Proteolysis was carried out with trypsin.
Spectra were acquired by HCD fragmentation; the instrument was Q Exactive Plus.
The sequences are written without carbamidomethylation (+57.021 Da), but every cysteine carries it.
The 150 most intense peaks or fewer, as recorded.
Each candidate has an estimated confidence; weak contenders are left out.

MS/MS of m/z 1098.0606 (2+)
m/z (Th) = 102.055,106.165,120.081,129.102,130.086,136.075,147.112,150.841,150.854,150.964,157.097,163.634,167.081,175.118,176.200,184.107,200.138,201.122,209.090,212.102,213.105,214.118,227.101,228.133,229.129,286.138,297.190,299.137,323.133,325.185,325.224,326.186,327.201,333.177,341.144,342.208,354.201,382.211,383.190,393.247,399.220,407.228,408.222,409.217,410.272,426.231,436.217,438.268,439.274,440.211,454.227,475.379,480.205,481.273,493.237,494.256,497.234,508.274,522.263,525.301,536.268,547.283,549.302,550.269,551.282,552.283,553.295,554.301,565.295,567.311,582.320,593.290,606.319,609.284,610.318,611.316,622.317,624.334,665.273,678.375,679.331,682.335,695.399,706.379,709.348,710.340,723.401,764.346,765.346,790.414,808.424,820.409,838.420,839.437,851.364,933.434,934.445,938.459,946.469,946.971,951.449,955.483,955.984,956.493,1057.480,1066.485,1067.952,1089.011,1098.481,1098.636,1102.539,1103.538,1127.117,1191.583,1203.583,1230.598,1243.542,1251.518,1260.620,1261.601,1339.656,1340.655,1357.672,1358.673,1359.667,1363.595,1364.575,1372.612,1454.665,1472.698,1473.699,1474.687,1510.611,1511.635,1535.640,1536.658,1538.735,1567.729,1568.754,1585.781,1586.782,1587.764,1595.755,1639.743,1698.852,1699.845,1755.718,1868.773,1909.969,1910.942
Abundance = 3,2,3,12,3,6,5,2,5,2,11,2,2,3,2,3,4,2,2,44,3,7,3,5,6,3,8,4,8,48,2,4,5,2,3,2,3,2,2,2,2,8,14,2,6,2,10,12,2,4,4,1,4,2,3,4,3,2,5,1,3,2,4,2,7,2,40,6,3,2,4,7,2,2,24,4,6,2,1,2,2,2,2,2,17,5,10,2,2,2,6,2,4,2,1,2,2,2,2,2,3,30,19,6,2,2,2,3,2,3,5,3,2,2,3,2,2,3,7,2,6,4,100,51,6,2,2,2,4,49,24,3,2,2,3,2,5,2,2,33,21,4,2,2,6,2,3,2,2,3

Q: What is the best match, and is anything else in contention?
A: GVEPNIIDPGTFFVSAGSPYK
How sure: 90%

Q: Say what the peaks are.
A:
147.112,y1
407.228,y3
494.256,y4
551.282,y5
622.317,y6
709.348,y7
808.424,y8
955.483,y9
1102.539,y10
1260.620,y12
1357.672,y13
679.331,y13^2+
1472.698,y14
1585.781,y15
1698.852,y16
1909.969,y18
157.097,b2
286.138,b3
383.190,b4
497.234,b5
610.318,b6
723.401,b7
838.420,b8
130.086,y1-NH3
790.414,y8-H2O
938.459,y9-NH3
1339.656,y13-H2O
1568.754,y15-NH3
946.469,y18-H2O^2+
480.205,b5-NH3
593.290,b6-NH3
706.379,b7-NH3
820.409,b8-H2O
129.102,a2
582.320,a6
184.107,int(PN-CO)
200.138,int(NI-CO)
209.090,int(EP-H2O)
212.102,int(PN)
227.101,int(EP)
228.133,int(NI)
323.133,int(EPN-H2O)
325.185,int(PNI)
341.144,int(EPN)
438.268,int(PNII)
440.211,int(VEPN)
454.227,int(EPNI)
553.295,int(PNIID)
102.055,immonium E
120.081,immonium F
136.075,immonium Y
213.105,int(PN) isotope
326.186,int(PNI) isotope
439.274,int(PNII) isotope
552.283,y5 isotope
554.301,int(PNIID) isotope
611.316,b6 isotope
946.971,y18-H2O^2+ isotope
956.493,y9 isotope
1103.538,y10 isotope
1340.655,y13-H2O isotope
1358.673,y13 isotope
1359.667,y13 2nd isotope
1473.699,y14 isotope
1586.782,y15 isotope
1699.845,y16 isotope

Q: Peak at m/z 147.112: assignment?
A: The ion y1 accounts for m/z 147.112: the last residue (K), charge 1+.

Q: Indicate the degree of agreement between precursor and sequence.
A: With a calculated m/z of 1098.0546, the error comes to +5.5 ppm.

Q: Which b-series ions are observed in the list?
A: b2, b3, b4, b5, b6, b7 and b8.

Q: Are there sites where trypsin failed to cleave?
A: No missed sites.